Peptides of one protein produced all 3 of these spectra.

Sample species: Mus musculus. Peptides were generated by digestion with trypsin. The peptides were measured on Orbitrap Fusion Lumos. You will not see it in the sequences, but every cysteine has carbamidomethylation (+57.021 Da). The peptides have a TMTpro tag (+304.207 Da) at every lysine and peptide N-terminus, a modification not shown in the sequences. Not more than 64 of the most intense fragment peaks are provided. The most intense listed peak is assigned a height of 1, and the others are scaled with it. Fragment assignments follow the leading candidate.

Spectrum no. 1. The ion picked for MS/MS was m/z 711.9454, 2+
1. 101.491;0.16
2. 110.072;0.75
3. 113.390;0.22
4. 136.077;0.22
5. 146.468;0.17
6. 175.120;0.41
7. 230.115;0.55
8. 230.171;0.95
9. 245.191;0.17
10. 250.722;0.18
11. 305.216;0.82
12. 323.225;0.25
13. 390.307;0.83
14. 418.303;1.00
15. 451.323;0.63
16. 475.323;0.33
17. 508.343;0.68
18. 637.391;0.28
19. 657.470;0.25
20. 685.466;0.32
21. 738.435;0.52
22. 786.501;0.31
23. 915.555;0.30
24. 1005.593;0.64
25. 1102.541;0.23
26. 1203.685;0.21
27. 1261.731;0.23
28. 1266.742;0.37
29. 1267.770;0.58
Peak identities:
305.22  tag ion
390.31  a1
418.30  b1
451.32  y1
475.32  b2
508.34  y2
637.39  y3
657.47  a4
685.47  b4
738.44  y4
786.50  b5
915.56  b6
1005.59  y7
Peptide: LGPLTEGK
Confidence: near certain, 99%

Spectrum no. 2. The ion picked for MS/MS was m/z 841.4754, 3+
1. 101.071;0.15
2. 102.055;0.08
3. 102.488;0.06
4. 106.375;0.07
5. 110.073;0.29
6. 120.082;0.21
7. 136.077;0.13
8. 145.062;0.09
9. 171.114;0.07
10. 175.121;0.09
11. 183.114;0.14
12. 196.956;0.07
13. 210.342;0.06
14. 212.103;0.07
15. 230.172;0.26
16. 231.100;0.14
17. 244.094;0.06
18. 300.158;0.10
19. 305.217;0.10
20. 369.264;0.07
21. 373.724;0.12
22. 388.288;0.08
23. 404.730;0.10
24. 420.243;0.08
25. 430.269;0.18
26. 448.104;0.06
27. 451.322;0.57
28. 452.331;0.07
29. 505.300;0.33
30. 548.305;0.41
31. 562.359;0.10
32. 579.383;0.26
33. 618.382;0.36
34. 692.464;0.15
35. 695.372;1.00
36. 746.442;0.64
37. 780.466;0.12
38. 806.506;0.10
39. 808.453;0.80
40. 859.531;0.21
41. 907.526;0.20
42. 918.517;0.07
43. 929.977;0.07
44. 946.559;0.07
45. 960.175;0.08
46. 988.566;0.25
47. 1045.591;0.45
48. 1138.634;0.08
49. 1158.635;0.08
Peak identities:
101.07  immonium Q
102.06  immonium E
300.16  LEG internal
305.22  tag ion
451.32  y1
505.30  b2
562.36  y2-NH3
579.38  y2
618.38  b3
692.46  y3
746.44  b4
806.51  y4
859.53  b5
918.52  y5-NH3
988.57  b6
1045.59  b7
Peptide: AEIQLEGIAEQTENLQK
Confidence: near certain, 99%

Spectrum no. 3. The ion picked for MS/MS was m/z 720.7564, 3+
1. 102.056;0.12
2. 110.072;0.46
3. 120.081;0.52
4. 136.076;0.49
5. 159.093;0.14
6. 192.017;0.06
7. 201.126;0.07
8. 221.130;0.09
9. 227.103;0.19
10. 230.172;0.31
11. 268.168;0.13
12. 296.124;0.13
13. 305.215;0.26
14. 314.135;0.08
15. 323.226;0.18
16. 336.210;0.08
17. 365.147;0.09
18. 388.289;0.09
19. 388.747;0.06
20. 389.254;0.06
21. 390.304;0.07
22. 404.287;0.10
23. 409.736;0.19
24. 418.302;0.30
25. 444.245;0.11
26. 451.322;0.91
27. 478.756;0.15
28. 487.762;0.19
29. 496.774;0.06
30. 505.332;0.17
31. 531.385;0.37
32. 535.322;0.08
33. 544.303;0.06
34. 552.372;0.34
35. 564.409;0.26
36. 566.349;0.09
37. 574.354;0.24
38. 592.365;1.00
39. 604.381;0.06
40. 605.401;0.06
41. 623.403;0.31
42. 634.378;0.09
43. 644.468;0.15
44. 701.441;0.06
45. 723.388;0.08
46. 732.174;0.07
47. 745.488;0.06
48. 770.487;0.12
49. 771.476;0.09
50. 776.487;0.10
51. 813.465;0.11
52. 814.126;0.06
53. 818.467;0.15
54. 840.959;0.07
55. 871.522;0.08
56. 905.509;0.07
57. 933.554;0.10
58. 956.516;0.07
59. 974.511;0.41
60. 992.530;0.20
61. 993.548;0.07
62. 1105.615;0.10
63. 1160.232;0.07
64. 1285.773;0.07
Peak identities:
102.06  immonium E
120.08  immonium F
201.13  LS internal
227.10  PE internal
296.12  SPE-H2O internal
305.22  tag ion
314.14  SPE internal
451.32  y1
505.33  b2
552.37  y2
574.35  b3-H2O
592.37  b3
605.40  y3-H2O
623.40  y3
770.49  y4
818.47  b5
871.52  y5
905.51  b6
974.51  b7-H2O
992.53  b7
1105.62  b8
Peptide: SLSPESSLLATFATK
Confidence: near certain, 98%

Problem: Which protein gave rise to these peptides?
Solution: Laminin subunit alpha-1 (Lama1, P19137).